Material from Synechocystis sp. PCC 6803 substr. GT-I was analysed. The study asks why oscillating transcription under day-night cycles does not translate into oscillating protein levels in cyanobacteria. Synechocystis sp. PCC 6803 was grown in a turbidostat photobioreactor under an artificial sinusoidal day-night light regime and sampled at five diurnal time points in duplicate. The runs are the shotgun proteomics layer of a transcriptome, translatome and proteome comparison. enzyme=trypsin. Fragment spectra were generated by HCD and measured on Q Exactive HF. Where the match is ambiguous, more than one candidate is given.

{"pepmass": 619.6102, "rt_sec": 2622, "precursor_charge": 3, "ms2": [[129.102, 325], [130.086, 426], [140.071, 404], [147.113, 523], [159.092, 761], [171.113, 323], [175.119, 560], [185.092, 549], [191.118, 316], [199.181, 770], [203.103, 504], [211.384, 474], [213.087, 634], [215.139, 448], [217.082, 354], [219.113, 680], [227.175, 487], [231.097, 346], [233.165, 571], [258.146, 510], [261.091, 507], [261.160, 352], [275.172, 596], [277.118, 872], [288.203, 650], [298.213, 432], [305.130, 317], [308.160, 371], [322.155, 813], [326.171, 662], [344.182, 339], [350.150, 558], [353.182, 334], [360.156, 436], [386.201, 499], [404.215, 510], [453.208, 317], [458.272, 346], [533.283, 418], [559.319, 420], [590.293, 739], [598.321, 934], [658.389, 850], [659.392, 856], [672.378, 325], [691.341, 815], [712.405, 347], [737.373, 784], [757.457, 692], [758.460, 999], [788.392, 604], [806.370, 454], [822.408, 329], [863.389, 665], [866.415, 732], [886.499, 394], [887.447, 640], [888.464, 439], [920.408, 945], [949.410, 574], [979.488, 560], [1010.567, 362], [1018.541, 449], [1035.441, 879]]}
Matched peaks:
| m/z | ion |
|---|---|
| 920.408 | y8 |
| 1035.441 | y9 |
| 691.341 | y5 |
| 159.092 | imm(W) |
| 590.293 | y4 |
| 863.389 | y7 |
| 326.171 | b3-18 |
| 213.087 | b2-18 |
| 275.172 | y2 |
| 147.113 | y1 |
| 258.146 | y2-17 |
| 404.215 | y3 |
| 203.103 | a2 |
| 386.201 | y3-18 |
| 806.370 | y6 |
| 130.086 | y1-17 |
| 231.097 | b2 |
| 344.182 | b3 |
| 129.102 | y1-18 |
Interpretation: ETIFETTDGGDTWEQK (prob. 0.99)
Modifications: none | Elemental formula: C80H117N19O32 | Monoisotopic mass: 1855.8112 Da | Precursor mass error: -1.3 ppm | Matched intensity: 32% | Cleavages seen: 11 of 15 | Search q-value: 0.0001 | Protein: Photosystem II assembly lipoprotein Ycf48 (ycf48, P73069) | Residues: 70-85 | Species: Synechocystis sp.
Probably co-isolated: FAMEVVTPSVR (2+, m/z 618.33): y1 175.119, b2 219.113, y4 458.272, y5 559.319, y6 658.389, y7 757.457, y8 886.499